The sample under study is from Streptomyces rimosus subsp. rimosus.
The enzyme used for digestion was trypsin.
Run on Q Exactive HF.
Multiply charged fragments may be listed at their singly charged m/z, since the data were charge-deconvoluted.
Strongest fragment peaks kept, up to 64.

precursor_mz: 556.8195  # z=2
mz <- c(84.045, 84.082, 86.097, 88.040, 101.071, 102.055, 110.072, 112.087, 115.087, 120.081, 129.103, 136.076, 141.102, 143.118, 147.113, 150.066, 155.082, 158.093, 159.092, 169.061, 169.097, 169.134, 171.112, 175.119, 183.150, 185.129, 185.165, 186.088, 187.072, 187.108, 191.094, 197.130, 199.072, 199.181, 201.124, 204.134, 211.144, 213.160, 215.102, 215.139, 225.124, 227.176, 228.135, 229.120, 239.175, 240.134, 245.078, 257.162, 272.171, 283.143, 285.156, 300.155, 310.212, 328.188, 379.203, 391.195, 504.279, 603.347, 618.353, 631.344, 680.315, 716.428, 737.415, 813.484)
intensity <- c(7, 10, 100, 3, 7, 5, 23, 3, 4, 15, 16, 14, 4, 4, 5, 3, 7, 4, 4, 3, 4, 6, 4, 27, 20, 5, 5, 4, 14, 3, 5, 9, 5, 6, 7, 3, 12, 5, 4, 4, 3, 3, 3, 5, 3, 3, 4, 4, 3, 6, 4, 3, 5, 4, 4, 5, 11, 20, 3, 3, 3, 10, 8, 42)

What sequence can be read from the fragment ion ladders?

The precursor is at m/z 556.8195, its charge is 2+, and its neutral mass is 1111.624 Da.

Here is the y series, read from the C-terminus and starting from water plus a proton (19.018):
y1 175.119: +156.101 = R
y3 391.195: +216.076 = possibly D + T, or E + S (order not shown)
y4 504.279: +113.084 = L/I
y5 603.347: +99.068 = V
y6 716.428: +113.081 = L/I
y7 813.484: +97.056 = P
From: last y ion; to: whole peptide (MH+); difference: 299.15 = possibly L/I + W (order not shown)

With a proton (1.007) as the starting point, the b ladder from the N-terminus reads:
b(n) 187.072: +186.065 = possibly W, or A + D, or E + G (order not shown)
b(n) 300.155: +113.083 = L/I

What the steps support is <gap 186.065>LPLVL<gap 216.076>R; they leave the rest open. Read L as L or I.

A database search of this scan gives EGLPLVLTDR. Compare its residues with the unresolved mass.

186.065 Da is EG, whose residues add up to 186.064.
216.076 Da is TD, whose residues add up to 216.075.
Its calculated mass is 1111.624 Da, and the precursor gives 1111.624.

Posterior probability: 0.99
Labelled peaks:
84.045 → immonium E-H2O
86.097 → immonium L/I
88.040 → immonium D
102.055 → a1
112.087 → immonium R-NH3
143.118 → internal GL-CO
158.093 → y1-NH3
169.061 → b2-H2O
171.112 → internal GL
175.119 → y1
183.150 → internal LP-CO
185.165 → internal LV-CO
187.072 → b2
197.130 → internal LT-H2O
211.144 → internal LP
213.160 → internal LV
215.139 → internal LT
300.155 → b3
310.212 → internal PLV
379.203 → b4-H2O
391.195 → y3
504.279 → y4
603.347 → y5
716.428 → y6
813.484 → y7